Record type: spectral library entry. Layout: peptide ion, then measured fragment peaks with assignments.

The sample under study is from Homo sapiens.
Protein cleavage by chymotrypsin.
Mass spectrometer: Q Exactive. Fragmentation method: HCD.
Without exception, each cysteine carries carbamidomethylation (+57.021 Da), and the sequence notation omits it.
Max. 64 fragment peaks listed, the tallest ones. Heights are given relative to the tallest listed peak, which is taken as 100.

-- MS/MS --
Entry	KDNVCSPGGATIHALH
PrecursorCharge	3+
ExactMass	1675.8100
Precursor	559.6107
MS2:
#1 (129.102; 82.0)
#2 (132.102; 25.8)
#3 (133.043; 12.7) <imm. C(cam)>
#4 (156.077; 58.3) <y1>
#5 (187.144; 10.7)
#6 (209.105; 9.4)
#7 (212.103; 10.0) <PGG internal>
#8 (213.087; 15.8)
#9 (232.111; 19.3)
#10 (239.132; 20.2) <y4++>
#11 (240.134; 22.9)
#12 (243.080; 21.5)
#13 (243.134; 33.8)
#14 (260.106; 48.7)
#15 (269.161; 17.1) <y2>
#16 (307.150; 11.8)
#17 (322.187; 18.3) <y3-H2O>
#18 (323.680; 11.3)
#19 (340.198; 21.1) <y3>
#20 (346.199; 12.0) <y6++>
#21 (356.193; 14.7)
#22 (411.710; 14.9)
#23 (420.223; 12.5)
#24 (429.236; 9.8)
#25 (429.724; 21.5)
#26 (457.241; 15.8) <b4>
#27 (467.227; 8.7)
#28 (470.747; 14.7)
#29 (475.738; 9.3)
#30 (476.232; 13.6)
#31 (477.257; 43.2) <y4>
#32 (484.744; 23.2)
#33 (487.265; 45.2) <y10++>
#34 (493.749; 27.0)
#35 (494.776; 10.6)
#36 (509.734; 11.2)
#37 (526.261; 9.7)
#38 (530.783; 9.0) <y11++>
#39 (541.284; 12.0)
#40 (541.781; 12.8)
#41 (550.291; 49.2)
#42 (563.268; 28.9)
#43 (590.344; 17.1) <y5>
#44 (612.801; 10.6)
#45 (617.268; 12.5) <b5>
#46 (646.352; 100.0)
#47 (686.290; 10.5) <b6-H2O>
#48 (691.390; 23.7) <y6>
#49 (704.302; 38.1) <b6>
#50 (705.320; 10.9)
#51 (711.379; 26.5)
#52 (729.386; 25.5)
#53 (818.451; 12.9)
#54 (819.449; 16.1) <y8>
#55 (839.436; 15.2)
#56 (857.447; 21.6)
#57 (858.434; 96.0)
#58 (860.445; 44.7)
#59 (876.468; 26.1) <y9>
#60 (915.390; 15.1) <b9>
#61 (968.478; 10.4)
#62 (973.521; 27.9) <y10>
#63 (986.469; 21.4)
#64 (1087.489; 10.4) <b11>
Certainty: 0.99

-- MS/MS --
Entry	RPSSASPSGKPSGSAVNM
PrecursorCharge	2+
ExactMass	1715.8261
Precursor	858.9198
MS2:
#1 (157.108; 5.7)
#2 (242.113; 3.5) <PSG internal>
#3 (247.074; 3.5) <y2-NH3>
#4 (254.161; 5.5) <b2>
#5 (264.101; 11.4) <y2>
#6 (329.145; 4.9) <SPSG internal>
#7 (382.171; 5.3)
#8 (400.182; 10.2) <PSGSA internal>
#9 (471.260; 4.6)
#10 (481.240; 3.3)
#11 (499.256; 26.8) <b5>
#12 (526.776; 3.7) <b11++>
#13 (586.294; 39.4) <b6>
#14 (598.803; 3.1) <b13++>
#15 (613.295; 5.7)
#16 (614.279; 3.7)
#17 (633.314; 4.3) <b14-H2O++>
#18 (642.317; 7.0) <b14++>
#19 (659.828; 4.6)
#20 (663.838; 8.5)
#21 (668.833; 8.7) <b15-H2O++>
#22 (677.839; 21.6) <b15++>
#23 (684.368; 3.9)
#24 (704.867; 3.1)
#25 (709.362; 4.4)
#26 (713.375; 24.9)
#27 (718.367; 19.2) <b16-H2O++>
#28 (727.373; 55.0) <b16++>
#29 (744.338; 3.2) <y8-H2O>
#30 (745.320; 3.3) <y8-NH3>
#31 (762.344; 61.5) <y8>
#32 (769.382; 3.9)
#33 (770.381; 17.1) <b8>
#34 (775.387; 4.3) <b17-H2O++>
#35 (775.882; 10.1) <b17-NH3++>
#36 (784.394; 40.7) <b17++>
#37 (793.401; 14.7)
#38 (812.412; 5.6)
#39 (814.438; 5.3)
#40 (827.398; 14.7) <b9>
#41 (829.396; 2.9)
#42 (836.408; 3.2)
#43 (840.909; 3.9)
#44 (841.409; 7.6)
#45 (843.918; 3.3)
#46 (844.425; 27.2)
#47 (849.914; 34.2) <p-H2O++>
#48 (850.410; 51.6) <p-NH3++>
#49 (868.451; 7.5)
#50 (890.436; 3.4) <y9>
#51 (937.481; 4.5) <b10-H2O>
#52 (938.462; 5.4) <b10-NH3>
#53 (955.495; 100.0) <b10>
#54 (1052.538; 3.2) <b11>
#55 (1054.558; 3.7)
#56 (1121.572; 3.3) <b12-H2O>
#57 (1131.549; 9.5) <y12>
#58 (1139.580; 4.9) <b12>
#59 (1196.614; 3.9) <b13>
#60 (1201.555; 4.2) <y13-NH3>
#61 (1283.636; 3.0) <b14>
#62 (1354.677; 5.0) <b15>
#63 (1453.749; 6.0) <b16>
#64 (1560.722; 4.0) <y17>
Certainty: 0.99

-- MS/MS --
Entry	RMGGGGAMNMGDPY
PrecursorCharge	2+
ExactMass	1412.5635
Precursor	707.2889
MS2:
#1 (120.081; 2.4)
#2 (129.102; 6.5)
#3 (136.076; 2.7) <imm. Y>
#4 (143.118; 1.2)
#5 (156.077; 2.1)
#6 (166.086; 1.4)
#7 (182.081; 3.0) <y1>
#8 (185.092; 1.9) <DP-CO internal>
#9 (192.077; 1.7)
#10 (209.103; 9.5)
#11 (213.087; 1.9) <DP internal>
#12 (229.154; 1.4)
#13 (233.128; 2.1)
#14 (246.090; 1.9) <MN internal>
#15 (267.109; 1.6)
#16 (279.134; 100.0) <y2>
#17 (304.096; 1.8) <MGD internal>
#18 (326.207; 1.3)
#19 (338.146; 7.6)
#20 (366.177; 5.6)
#21 (386.264; 3.2)
#22 (394.161; 3.4) <y3>
#23 (418.140; 1.5) <NMGD internal>
#24 (451.233; 2.4)
#25 (524.291; 1.3)
#26 (559.285; 1.6)
#27 (559.716; 1.5) <b12-NH3++>
#28 (560.366; 1.2)
#29 (563.319; 1.9)
#30 (583.814; 3.1)
#31 (587.272; 4.9) <b7>
#32 (592.320; 1.9)
#33 (592.820; 5.1)
#34 (603.847; 1.2)
#35 (612.854; 3.6)
#36 (624.399; 1.9)
#37 (626.454; 1.4)
#38 (671.397; 1.5)
#39 (690.312; 3.0) <a8>
#40 (693.900; 1.7)
#41 (698.425; 1.7)
#42 (718.312; 6.6) <b8>
#43 (773.479; 1.2)
#44 (804.353; 1.3)
#45 (821.457; 1.3)
#46 (832.355; 10.5) <b9>
#47 (935.399; 5.0) <a10>
#48 (952.518; 1.3)
#49 (961.598; 3.5)
#50 (962.597; 4.4)
#51 (963.398; 4.7) <b10>
#52 (992.422; 1.4) <a11>
#53 (997.541; 1.2)
#54 (1020.415; 6.4) <b11>
#55 (1037.443; 2.1)
#56 (1045.569; 2.0)
#57 (1046.583; 7.0)
#58 (1047.577; 13.5)
#59 (1063.458; 5.5)
#60 (1075.679; 1.4)
#61 (1117.434; 1.3) <b12-H2O>
#62 (1118.416; 8.8) <b12-NH3>
#63 (1135.443; 85.0) <b12>
#64 (1204.721; 2.5)
Certainty: 0.99

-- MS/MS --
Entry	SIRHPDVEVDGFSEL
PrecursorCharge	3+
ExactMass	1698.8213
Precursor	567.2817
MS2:
#1 (120.081; 100.0) <imm. F>
#2 (129.102; 34.6)
#3 (132.102; 31.0) <y1>
#4 (136.076; 16.8)
#5 (143.118; 5.4)
#6 (156.077; 9.1)
#7 (159.092; 14.9)
#8 (165.055; 10.8)
#9 (166.086; 29.6)
#10 (169.134; 18.3)
#11 (177.102; 5.9) <GF-CO internal>
#12 (182.081; 22.5)
#13 (189.088; 5.0) <SE-CO internal>
#14 (197.129; 15.8)
#15 (199.071; 7.9) <SE-H2O internal>
#16 (201.123; 13.4) <b2>
#17 (205.097; 7.8) <GF internal>
#18 (217.081; 12.4) <SE internal>
#19 (243.133; 21.7) <y2-H2O>
#20 (263.139; 14.9)
#21 (279.134; 23.8)
#22 (329.149; 7.3)
#23 (353.686; 8.5) <b6++>
#24 (376.187; 24.6)
#25 (379.218; 5.0)
#26 (403.219; 7.3) <b7++>
#27 (467.741; 31.4) <b8++>
#28 (473.239; 32.7)
#29 (486.280; 5.2)
#30 (494.282; 15.1) <b4>
#31 (509.638; 5.0)
#32 (517.276; 15.3) <b9++>
#33 (557.301; 5.4)
#34 (557.634; 7.0)
#35 (574.788; 25.7) <b10++>
#36 (603.299; 48.0) <b11++>
#37 (632.376; 6.8)
#38 (645.350; 9.5)
#39 (660.371; 34.1)
#40 (662.837; 11.9)
#41 (670.883; 4.9)
#42 (676.836; 9.2) <b12++>
#43 (679.389; 6.7)
#44 (679.888; 12.1)
#45 (702.346; 5.7)
#46 (706.365; 7.6) <b6>
#47 (711.344; 19.3) <b13-H2O++>
#48 (720.351; 5.0) <b13++>
#49 (729.425; 6.2)
#50 (737.385; 12.7)
#51 (751.383; 12.0)
#52 (757.429; 5.3)
#53 (764.412; 7.9)
#54 (786.922; 6.8)
#55 (787.355; 12.8)
#56 (788.426; 5.7)
#57 (799.912; 8.5)
#58 (805.438; 6.4) <b7>
#59 (822.451; 6.3)
#60 (822.941; 5.3)
#61 (854.471; 5.2)
#62 (934.470; 12.3) <b8>
#63 (1033.546; 5.9) <b9>
#64 (1205.591; 12.0) <b11>
Certainty: 0.99